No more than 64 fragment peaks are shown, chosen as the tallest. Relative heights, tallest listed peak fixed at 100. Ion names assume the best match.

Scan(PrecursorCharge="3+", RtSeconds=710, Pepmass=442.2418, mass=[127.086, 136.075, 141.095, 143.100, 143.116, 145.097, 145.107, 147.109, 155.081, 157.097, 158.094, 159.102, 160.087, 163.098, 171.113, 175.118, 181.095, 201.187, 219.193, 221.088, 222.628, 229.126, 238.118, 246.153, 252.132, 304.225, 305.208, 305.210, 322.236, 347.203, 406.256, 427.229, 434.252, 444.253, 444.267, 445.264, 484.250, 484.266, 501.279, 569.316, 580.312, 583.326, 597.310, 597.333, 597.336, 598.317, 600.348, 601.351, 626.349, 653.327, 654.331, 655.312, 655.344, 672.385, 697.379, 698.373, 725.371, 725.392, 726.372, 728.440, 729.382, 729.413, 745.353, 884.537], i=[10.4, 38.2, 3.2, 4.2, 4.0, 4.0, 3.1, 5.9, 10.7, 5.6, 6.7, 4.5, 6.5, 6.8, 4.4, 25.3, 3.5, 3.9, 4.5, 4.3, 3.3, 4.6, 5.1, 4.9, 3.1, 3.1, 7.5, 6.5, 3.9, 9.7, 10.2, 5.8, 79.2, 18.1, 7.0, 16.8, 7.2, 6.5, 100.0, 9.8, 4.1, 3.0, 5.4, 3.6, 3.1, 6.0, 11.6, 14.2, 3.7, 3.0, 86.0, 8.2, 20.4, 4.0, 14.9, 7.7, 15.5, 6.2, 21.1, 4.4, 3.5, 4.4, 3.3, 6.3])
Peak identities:
175.118 → y1 +R
246.153 → y2 +A
347.203 → y3 +T
444.253 → y4 +P
222.628 → y4^2
501.279 → y5 +G
600.348 → y6 +V
434.252 → b1 +[+304.2054]-E
597.310 → b2 +Y
654.331 → b3 +G
725.371 → b4 +A
158.094 → y1-NH3
229.126 → y2-NH3
427.229 → y4-NH3
484.250 → y5-NH3
583.326 → y6-NH3
406.256 → a1
569.316 → a2
626.349 → a3
697.379 → a4
127.086 → internal GP-CO
143.116 → internal AV-CO
155.081 → internal GP
157.097 → internal VG
171.113 → internal AV
221.088 → internal YG
136.075 → Imm-Y
305.210 → whole tag
Suggested sequence: [+304.2054]-EYGAVGPTAR
Probability correct: 0.99
Runners-up: none in contention
Formula: C51[13C]7H93N16[15N]O18; Theoretical neutral mass: 1323.7090 Da; Matched intensity: 69%; Backbone bonds with an ion: 9 of 9; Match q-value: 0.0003; Order not shown by the fragments: none

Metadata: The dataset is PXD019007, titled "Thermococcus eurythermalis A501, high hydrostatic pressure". The sample analysed here came from Thermococcus eurythermalis. Conditions of this sample: strain: A501; material: cells; medium: Thermococcales rich medium; genome: CP008887-CP008888. Peptides were generated by digestion with trypsin. The instrument in this experiment was TripleTOF 5600.